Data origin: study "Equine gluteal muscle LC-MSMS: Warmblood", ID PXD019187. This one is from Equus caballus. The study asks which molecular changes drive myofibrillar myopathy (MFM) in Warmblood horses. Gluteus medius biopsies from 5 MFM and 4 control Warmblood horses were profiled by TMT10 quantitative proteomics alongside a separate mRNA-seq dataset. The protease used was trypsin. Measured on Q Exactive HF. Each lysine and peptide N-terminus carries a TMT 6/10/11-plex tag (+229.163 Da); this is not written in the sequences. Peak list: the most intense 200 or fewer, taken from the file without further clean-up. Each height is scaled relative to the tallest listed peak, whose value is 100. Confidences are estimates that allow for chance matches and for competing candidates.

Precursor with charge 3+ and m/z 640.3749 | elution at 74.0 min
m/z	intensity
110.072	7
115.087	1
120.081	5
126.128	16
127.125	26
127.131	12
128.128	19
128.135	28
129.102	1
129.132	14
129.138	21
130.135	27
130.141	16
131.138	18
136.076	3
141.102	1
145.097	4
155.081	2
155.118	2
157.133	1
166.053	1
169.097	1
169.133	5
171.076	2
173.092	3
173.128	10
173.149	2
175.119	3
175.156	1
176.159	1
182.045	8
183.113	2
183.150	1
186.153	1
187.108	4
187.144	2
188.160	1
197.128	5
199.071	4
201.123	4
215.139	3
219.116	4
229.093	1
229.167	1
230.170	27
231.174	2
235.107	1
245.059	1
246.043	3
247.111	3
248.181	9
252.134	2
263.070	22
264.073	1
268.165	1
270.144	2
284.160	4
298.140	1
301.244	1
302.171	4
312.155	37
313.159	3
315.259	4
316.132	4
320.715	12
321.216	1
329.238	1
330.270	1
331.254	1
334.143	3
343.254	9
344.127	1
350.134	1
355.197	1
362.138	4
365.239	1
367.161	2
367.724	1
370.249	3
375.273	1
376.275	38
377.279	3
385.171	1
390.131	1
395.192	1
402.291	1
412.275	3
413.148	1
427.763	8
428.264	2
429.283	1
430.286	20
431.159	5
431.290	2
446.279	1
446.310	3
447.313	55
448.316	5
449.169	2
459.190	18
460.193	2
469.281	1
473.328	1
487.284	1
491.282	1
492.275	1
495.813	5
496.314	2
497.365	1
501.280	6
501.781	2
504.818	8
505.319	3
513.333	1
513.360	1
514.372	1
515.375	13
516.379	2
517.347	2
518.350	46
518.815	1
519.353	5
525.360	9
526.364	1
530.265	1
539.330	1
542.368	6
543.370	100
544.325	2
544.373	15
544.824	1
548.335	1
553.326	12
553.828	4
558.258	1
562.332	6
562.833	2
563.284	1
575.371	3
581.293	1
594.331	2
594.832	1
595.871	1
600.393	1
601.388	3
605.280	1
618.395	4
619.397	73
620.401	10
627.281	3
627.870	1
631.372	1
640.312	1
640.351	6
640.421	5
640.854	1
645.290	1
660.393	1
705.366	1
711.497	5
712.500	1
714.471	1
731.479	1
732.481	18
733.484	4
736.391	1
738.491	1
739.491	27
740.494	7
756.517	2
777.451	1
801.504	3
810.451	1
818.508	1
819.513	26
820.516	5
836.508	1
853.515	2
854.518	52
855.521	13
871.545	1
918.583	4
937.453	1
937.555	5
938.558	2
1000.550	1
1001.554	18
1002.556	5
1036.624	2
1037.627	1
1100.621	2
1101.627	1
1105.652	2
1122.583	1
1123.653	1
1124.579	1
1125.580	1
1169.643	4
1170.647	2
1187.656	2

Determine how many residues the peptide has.
Length: 14 residues.

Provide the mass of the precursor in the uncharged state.
The value is 1918.103 Da, the product of (m/z − 1.00728) and 3.

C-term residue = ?
K (lysine).

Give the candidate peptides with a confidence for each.
1. ISIPVDM[+15.9949]VSITAAK	confident

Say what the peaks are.
376.275 [y1]; 447.313 [y2]; 518.350 [y3]; 619.397 [y4]; 732.481 [y5]; 819.513 [y6]; 918.583 [y7]; 343.254 [b1]; 430.286 [b2]; 543.370 [b3]; 739.491 [b5]; 854.518 [b6]; 1001.554 [b7]; 1100.621 [b8]; 1187.656 [b9]; 601.388 [y4-H2O]; 714.471 [y5-H2O]; 801.504 [y6-H2O]; 412.275 [b2-H2O]; 525.360 [b3-H2O]; 836.508 [b6-H2O]; 937.555 [b7-CH4SO]; 1036.624 [b8-CH4SO]; 1123.653 [b9-CH4SO]; 1169.643 [b9-H2O]; 315.259 [a1]; 402.291 [a2]; 515.375 [a3]; 711.497 [a5]; 145.097 [int. TA-CO]; 155.081 [int. TA-H2O]; 169.097 [int. VS-H2O]; 169.133 [int. PV-CO]; 173.092 [int. TA]; 173.128 [int. SI-CO]; 183.113 [int. SI-H2O]; 187.108 [int. VS]; 187.144 [int. IT-CO]; 197.128 [int. PV]; 201.123 [int. SI]; 215.139 [int. IT]; 219.116 [int. M[+15.9949]V-CO]; 247.111 [int. M[+15.9949]V]; 263.070 [int. DM[+15.9949]]; 284.160 [int. SIT-H2O]; 302.171 [int. SIT]; 312.155 [int. PVD]; 316.132 [int. M[+15.9949]VS-H2O]; 334.143 [int. M[+15.9949]VS]; 362.138 [int. VDM[+15.9949]]; 449.169 [int. DM[+15.9949]VS]; 459.190 [int. PVDM[+15.9949]]; 558.258 [int. PVDM[+15.9949]V]; 645.290 [int. PVDM[+15.9949]VS]; 230.170 [cleaved tag]; 126.128 [reporter ion]; 127.125 [reporter ion]; 127.131 [reporter ion]; 128.128 [reporter ion]; 128.135 [reporter ion]; 129.132 [reporter ion]; 129.138 [reporter ion]; 130.135 [reporter ion]; 130.141 [reporter ion]; 131.138 [reporter ion]; 231.174 [cleaved tag 13C]; 264.073 [int. DM[+15.9949] 13C]; 313.159 [int. PVD 13C]; 377.279 [y1 13C]; 431.290 [b2 13C]; 448.316 [y2 13C]; 460.193 [int. PVDM[+15.9949] 13C]; 516.379 [a3 13C]; 519.353 [y3 13C]; 526.364 [b3-H2O 13C]; 544.373 [b3 13C]; 620.401 [y4 13C]; 712.500 [a5 13C]; 733.484 [y5 13C]; 740.494 [b5 13C]; 820.516 [y6 13C]; 855.521 [b6 13C]; 938.558 [b7-CH4SO 13C]; 1002.556 [b7 13C]; 1037.627 [b8-CH4SO 13C]; 1101.627 [b8 13C]; 1170.647 [b9-H2O 13C]

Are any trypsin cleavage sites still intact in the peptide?
The peptide contains none.